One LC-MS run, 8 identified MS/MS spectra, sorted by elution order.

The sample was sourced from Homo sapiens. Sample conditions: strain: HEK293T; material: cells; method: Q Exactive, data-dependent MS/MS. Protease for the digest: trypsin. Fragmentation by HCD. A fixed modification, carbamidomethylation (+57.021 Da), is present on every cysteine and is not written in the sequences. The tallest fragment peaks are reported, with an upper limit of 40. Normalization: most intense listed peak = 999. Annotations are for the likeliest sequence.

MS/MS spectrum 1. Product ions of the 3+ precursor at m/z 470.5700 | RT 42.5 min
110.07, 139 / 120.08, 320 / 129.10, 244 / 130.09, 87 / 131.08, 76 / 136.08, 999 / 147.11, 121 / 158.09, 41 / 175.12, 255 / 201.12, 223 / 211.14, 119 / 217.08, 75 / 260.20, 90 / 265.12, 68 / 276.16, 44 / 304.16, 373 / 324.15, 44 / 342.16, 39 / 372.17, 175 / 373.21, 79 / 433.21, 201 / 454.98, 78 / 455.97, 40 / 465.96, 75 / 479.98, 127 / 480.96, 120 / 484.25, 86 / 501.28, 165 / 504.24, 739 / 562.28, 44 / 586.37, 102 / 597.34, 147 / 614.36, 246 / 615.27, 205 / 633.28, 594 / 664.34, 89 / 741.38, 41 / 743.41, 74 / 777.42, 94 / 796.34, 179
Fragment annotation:
- imm. Y, 136.08
- y1-NH3, 158.09
- y1, 175.12
- SE internal, 217.08
- y2, 304.16
- y3, 433.21
- b4-NH3, 484.25
- b4, 501.28
- y4, 504.24
- a5, 586.37
- b5-NH3, 597.34
- b5, 614.36
- y5-H2O, 615.27
- y5, 633.28
- b6, 777.42
- y6, 796.34
Best hit: KRSELYEAEER, probability 90%
PTMs: none
Bond coverage: 7 of 10

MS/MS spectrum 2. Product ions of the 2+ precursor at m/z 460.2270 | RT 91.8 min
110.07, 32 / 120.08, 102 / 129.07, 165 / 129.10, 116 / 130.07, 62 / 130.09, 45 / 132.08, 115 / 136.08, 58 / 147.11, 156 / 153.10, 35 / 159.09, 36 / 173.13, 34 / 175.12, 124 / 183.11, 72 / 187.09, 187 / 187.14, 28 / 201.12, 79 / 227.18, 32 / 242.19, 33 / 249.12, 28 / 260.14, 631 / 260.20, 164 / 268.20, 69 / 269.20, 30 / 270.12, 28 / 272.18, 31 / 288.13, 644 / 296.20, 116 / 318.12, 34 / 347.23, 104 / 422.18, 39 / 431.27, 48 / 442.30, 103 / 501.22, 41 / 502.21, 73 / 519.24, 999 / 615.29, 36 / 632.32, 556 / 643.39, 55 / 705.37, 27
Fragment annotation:
- imm. W, 159.09
- y1, 175.12
- a2, 260.14
- b2-H2O, 270.12
- b2, 288.13
- y2-NH3, 318.12
- y3, 422.18
- y4-H2O, 501.22
- y4-NH3, 502.21
- y4, 519.24
- y5-NH3, 615.29
- y5, 632.32
Best hit: TWLPSCR, probability 98%
PTMs: only the fixed ones
Bond coverage: 4 of 6

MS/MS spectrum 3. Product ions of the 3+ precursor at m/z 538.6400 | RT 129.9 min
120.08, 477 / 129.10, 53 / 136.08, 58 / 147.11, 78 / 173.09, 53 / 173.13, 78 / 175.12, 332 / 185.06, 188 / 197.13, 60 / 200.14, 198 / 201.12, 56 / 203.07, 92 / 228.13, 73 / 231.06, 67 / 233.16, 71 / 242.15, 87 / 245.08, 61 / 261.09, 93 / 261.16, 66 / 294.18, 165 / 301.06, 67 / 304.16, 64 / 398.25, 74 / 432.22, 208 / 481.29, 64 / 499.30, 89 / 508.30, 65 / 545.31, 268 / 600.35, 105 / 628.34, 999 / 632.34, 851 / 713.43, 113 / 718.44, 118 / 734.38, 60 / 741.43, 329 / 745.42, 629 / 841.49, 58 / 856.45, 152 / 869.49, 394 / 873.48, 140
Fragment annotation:
- LS-CO internal, 173.13
- y1, 175.12
- LS internal, 201.12
- QL internal, 242.15
- y2, 304.16
- b3, 398.25
- y3, 432.22
- b4-H2O, 481.29
- b4, 499.30
- y4, 545.31
- a5, 600.35
- b5, 628.34
- y5, 632.34
- a6, 713.43
- b6, 741.43
- y6, 745.42
- a7, 841.49
- y7-NH3, 856.45
- b7, 869.49
- y7, 873.48
Best hit: RQLTELQLSLQER, probability 99%
PTMs: none
Bond coverage: 10 of 12

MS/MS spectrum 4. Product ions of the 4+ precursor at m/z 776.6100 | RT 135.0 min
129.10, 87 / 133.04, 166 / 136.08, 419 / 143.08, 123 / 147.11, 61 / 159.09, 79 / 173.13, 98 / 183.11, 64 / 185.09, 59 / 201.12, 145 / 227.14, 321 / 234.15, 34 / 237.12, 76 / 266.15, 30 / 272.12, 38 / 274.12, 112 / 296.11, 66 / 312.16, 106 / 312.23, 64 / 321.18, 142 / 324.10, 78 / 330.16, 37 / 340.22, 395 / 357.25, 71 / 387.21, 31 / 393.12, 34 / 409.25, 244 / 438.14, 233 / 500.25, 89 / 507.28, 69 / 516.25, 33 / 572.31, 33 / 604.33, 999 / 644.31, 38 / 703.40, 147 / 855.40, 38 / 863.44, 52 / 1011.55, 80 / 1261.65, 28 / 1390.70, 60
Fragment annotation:
- y1-H2O, 129.10
- imm. C(cam), 133.04
- imm. Y, 136.08
- y1, 147.11
- imm. W, 159.09
- a2, 173.13
- b2-H2O, 183.11
- PS internal, 185.09
- b2, 201.12
- y2, 234.15
- b3-H2O, 312.16
- y3, 321.18
- b3, 330.16
- y5, 507.28
- b4, 516.25
- y6, 604.33
- b5, 644.31
- y7, 703.40
- b7-H2O, 855.40
- y8, 863.44
Best hit: VTEWQQTYTYDSGIHSGANTCVPSVSSK selected as M+1, probability 90%
PTMs: only the fixed ones
Bond coverage: 11 of 27

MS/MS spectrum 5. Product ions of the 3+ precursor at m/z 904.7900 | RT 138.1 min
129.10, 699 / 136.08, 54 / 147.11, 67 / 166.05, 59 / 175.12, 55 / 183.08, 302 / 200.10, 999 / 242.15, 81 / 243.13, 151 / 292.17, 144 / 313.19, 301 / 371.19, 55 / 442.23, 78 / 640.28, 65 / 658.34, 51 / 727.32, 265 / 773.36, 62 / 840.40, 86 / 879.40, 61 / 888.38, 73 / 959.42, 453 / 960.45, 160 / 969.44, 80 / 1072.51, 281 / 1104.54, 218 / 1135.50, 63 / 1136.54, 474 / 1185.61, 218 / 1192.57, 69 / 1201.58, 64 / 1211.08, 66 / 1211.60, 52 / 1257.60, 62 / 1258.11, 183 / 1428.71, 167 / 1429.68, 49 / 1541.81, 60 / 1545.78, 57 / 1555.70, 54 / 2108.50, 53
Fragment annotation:
- y1-H2O, 129.10
- imm. Y, 136.08
- y1, 147.11
- b2, 292.17
- y5, 658.34
- y6, 773.36
- y7, 888.38
- y8, 959.42
- y9, 1072.51
- y10, 1185.61
- y22-H2O++, 1201.58
- y13, 1428.71
- y14, 1541.81
Best hit: YKPNSSHDIQLSGVLIADDHCTIK selected as M+1, probability 90%
PTMs: only the fixed ones
Bond coverage: 10 of 23

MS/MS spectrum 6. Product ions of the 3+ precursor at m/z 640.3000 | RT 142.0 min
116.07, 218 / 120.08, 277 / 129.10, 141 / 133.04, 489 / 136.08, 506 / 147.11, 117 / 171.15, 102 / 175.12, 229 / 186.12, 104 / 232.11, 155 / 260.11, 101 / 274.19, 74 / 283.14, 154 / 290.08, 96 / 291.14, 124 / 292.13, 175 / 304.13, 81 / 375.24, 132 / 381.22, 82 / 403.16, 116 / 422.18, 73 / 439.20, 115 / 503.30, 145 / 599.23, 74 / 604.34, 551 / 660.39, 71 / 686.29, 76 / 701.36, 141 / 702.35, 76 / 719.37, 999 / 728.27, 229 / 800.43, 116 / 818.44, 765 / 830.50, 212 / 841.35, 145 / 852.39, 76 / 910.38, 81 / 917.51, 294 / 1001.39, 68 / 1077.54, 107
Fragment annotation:
- imm. F, 120.08
- imm. C(cam), 133.04
- imm. Y, 136.08
- y1, 175.12
- CV-CO internal, 232.11
- CV internal, 260.11
- y2, 274.19
- a2, 283.14
- CE internal, 290.08
- YQ internal, 292.13
- y3, 375.24
- CEI internal, 403.16
- b3-NH3, 422.18
- b3, 439.20
- y4, 503.30
- b4, 599.23
- y5, 604.34
- y6-H2O, 701.36
- y6, 719.37
- b5, 728.27
- y7-H2O, 800.43
- y7, 818.44
- b6, 841.35
- y8, 917.51
- b7, 1001.39
- y9, 1077.54
Best hit: FYQCEICVVDTQTVR selected as M+1, probability 90%
PTMs: only the fixed ones
Bond coverage: 12 of 14

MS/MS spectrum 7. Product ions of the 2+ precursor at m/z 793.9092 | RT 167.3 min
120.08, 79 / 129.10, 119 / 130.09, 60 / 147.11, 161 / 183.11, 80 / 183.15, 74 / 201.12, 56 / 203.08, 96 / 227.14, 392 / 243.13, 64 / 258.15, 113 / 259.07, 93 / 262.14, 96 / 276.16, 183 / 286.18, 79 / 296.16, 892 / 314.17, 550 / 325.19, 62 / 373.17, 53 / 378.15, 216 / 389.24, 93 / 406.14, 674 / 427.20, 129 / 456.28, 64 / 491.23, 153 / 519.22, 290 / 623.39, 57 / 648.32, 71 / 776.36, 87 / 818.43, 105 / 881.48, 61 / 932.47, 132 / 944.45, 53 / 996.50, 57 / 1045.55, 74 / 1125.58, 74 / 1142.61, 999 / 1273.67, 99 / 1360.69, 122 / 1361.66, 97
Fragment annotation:
- y1-H2O, 129.10
- y1-NH3, 130.09
- y1, 147.11
- LS-H2O internal, 183.11
- LS internal, 201.12
- b2, 227.14
- KE internal, 258.15
- y2, 262.14
- a3, 286.18
- b3-H2O, 296.16
- b3, 314.17
- PLN internal, 325.19
- y3-H2O, 373.17
- b4-H2O, 427.20
- PLNGLK internal, 623.39
- y5, 648.32
- y7, 818.43
- y8, 932.47
- y9, 1045.55
- y10-NH3, 1125.58
- y10, 1142.61
- y11, 1273.67
- y12, 1360.69
Best hit: [+42.0106]-ALSMPLNGLKEEDK, probability 99%
PTMs: acetylation on the N-terminus
Bond coverage: 9 of 13

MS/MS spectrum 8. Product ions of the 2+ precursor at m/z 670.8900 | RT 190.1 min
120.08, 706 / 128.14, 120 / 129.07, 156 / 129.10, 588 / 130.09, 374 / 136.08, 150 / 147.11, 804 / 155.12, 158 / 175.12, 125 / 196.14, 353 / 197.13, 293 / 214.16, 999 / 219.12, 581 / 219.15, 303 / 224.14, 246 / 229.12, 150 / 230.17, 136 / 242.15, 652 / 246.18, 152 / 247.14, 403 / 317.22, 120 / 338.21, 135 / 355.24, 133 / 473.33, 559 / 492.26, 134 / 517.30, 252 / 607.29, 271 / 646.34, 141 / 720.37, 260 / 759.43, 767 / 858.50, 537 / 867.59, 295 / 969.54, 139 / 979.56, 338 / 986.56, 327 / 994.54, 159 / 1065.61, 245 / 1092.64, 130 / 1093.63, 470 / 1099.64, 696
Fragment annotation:
- y1-H2O, 129.10
- y1-NH3, 130.09
- y1, 147.11
- a2, 214.16
- b2-H2O, 224.14
- b2, 242.15
- y3, 317.22
- b3-NH3, 338.21
- b3, 355.24
- y5, 517.30
- y6, 646.34
- y7, 759.43
- y8, 858.50
- y9-NH3, 969.54
- y9, 986.56
- y10, 1099.64
Best hit: QILQVIEAEGLK, probability 90%
PTMs: none
Bond coverage: 8 of 11